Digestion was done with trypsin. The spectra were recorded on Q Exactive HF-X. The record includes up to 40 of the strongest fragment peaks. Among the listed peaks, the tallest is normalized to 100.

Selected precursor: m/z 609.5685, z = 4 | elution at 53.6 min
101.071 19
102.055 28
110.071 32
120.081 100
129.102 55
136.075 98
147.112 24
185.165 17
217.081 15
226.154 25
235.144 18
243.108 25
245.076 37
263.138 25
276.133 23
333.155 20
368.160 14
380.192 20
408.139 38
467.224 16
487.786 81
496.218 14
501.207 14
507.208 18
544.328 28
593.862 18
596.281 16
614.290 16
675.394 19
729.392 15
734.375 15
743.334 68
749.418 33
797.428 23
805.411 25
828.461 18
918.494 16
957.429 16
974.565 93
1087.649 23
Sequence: IEHSFEVDEYVLPKFEVQVK
Match probability: 0.99
Modifications: none | Backbone bonds with an ion: 12 of 19
Peaks accounted for: y1 (147.112); y6 (749.418); y8 (974.565); y8^2+ (487.786); y9 (1087.649); y9^2+ (544.328); y10^2+ (593.862); y11^2+ (675.394); y13^2+ (797.428); b3 (380.192); b4 (467.224); b5 (614.290); b6 (743.334); b8 (957.429); y1-H2O (129.102); b5-H2O (596.281); internal DE-CO (217.081); internal PK (226.154); internal YV-CO (235.144); internal DE (245.076); internal YV (263.138); internal DEY (408.139); internal EHSF (501.207); internal VDEY (507.208); internal PKFEVQ (729.392); Imm-Q (101.071); Imm-E (102.055); Imm-H (110.071); Imm-F (120.081); Imm-Y (136.075)